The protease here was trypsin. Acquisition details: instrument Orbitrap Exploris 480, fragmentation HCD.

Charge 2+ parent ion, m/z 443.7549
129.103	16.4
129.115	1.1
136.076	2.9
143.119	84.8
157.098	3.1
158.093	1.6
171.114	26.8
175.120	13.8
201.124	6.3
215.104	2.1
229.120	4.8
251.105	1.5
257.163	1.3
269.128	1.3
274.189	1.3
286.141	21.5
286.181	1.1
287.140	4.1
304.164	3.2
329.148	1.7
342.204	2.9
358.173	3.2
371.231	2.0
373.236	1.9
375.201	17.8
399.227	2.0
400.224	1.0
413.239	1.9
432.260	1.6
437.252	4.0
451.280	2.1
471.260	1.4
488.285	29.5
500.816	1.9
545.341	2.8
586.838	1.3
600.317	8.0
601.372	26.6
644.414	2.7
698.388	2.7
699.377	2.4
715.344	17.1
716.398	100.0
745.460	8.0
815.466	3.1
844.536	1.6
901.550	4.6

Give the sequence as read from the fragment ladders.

The precursor is at m/z 443.7549, its charge is 2+, and its neutral mass is 885.495 Da.

The y-ion series, read from the C-terminus, with a start of 19.018 (water plus a proton):
y1 175.120: +156.102 = R
y2 304.164: +129.044 = E
y3 375.201: +71.037 = A
y4 488.285: +113.084 = L/I
y5 601.372: +113.087 = L/I
y6 716.398: +115.026 = D
y7 815.466: +99.068 = V
Last y ion to MH+: 71.04 = A

With a proton (1.007) as the starting point, the b ladder from the N-terminus reads:
b2 171.114: +170.107 = a gap that may be A + V, or G + L/I (this step gives no order)
b3 286.141: +115.027 = D
b4 399.227: +113.086 = L/I

Record: peptide AVDLLAER, matched; mass 885.492 Da, calculated. These steps cannot tell L from I.

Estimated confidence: 0.99
Annotation:
129.115  imm(R)
143.119  a2
158.093  y1-NH3
171.114  b2
175.120  y1
201.124  internal-DL-CO
215.104  internal-VD
229.120  internal-DL
286.141  b3
287.140  y2-NH3
304.164  y2
342.204  internal-DLL
358.173  y3-NH3
371.231  a4
375.201  y3
399.227  b4
413.239  internal-DLLA
471.260  y4-NH3
488.285  y4
601.372  y5
698.388  y6-H2O
699.377  y6-NH3
716.398  y6
815.466  y7
Probable second peptide in the scan: GVGDVGVTVLKER/3 at m/z 443.59, with b2 157.098, b4 329.148, y3 432.260, y4 545.341, y5 644.414, y6 745.460, y7 844.536, y8 901.550